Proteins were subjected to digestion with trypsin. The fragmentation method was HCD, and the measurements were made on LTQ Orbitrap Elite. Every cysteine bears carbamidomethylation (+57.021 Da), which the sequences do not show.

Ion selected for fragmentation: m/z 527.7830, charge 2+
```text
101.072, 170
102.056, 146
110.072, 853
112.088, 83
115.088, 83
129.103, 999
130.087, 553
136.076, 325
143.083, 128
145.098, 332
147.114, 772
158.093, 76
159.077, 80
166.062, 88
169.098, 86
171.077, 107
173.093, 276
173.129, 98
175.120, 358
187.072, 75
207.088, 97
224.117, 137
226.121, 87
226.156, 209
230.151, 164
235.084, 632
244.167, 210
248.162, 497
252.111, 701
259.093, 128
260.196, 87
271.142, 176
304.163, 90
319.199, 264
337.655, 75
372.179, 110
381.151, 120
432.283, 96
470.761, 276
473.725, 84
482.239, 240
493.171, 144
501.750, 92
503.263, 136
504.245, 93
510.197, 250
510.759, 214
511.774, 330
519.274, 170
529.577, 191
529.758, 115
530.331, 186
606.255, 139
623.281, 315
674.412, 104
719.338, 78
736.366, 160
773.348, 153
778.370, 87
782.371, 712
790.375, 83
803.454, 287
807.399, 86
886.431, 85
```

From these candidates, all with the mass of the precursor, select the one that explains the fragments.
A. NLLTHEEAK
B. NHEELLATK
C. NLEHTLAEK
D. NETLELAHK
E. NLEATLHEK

Best fit: B

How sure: 0.99
Peak identities:
102.056	E immonium
110.072	H immonium
129.103	y1-H2O
130.087	y1-NH3
145.098	internal-AT-CO
147.114	y1
173.093	internal-AT
224.117	a2
230.151	y2-H2O
235.084	b2-NH3
248.162	y2
252.111	b2
259.093	internal-EE
319.199	y3
372.179	internal-EEL
381.151	b3
432.283	y4
470.761	y8^2+
493.171	b4-NH3
510.197	b4
519.274	prec-NH3^2+
606.255	b5-NH3
623.281	b5
674.412	y6
719.338	b6-NH3
736.366	b6
790.375	b7-NH3
803.454	y7
807.399	b7